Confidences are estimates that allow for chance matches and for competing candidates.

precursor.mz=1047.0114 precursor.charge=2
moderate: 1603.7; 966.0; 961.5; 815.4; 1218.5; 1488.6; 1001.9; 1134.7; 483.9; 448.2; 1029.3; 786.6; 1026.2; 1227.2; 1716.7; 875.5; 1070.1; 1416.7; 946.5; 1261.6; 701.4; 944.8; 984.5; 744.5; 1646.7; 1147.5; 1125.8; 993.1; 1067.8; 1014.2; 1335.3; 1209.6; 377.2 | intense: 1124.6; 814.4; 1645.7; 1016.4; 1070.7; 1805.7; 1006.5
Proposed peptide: (tmt)-FAPSNEAWENLDSDIR
Match probability: 0.99
Molecular formula: C89[13C]4H138N23[15N]O31 | Explained intensity: 40% | Bond coverage: 9 of 15 | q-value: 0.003 | From protein: Periostin (Postn, Q62009) | Stretches of unproven order: P3-E6, N10-L11, S13-D14, I15-R16
Explained peaks:
y8	961.5
y9 +W	1147.5
y10 +A	1218.5
y14	1645.7
y15 +A	1716.7
b1 +(tmt)-F	377.2
b2 +A	448.2
b6	875.5
b7 +A	946.5
b9 +WE	1261.6
b11 +NL	1488.6
b12 +D	1603.7
b14 +SD	1805.7
y6-NH3	701.4
y14-H2O²⁺ or y7-H2O	814.4
y14 iso1	1646.7

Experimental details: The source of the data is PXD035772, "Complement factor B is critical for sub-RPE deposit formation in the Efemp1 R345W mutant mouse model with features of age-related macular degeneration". The material is from Mus musculus. enzyme=trypsin. Acquisition: CID on Orbitrap Fusion Lumos. Low-resolution MS/MS; allow 0.5 m/z on fragment masses.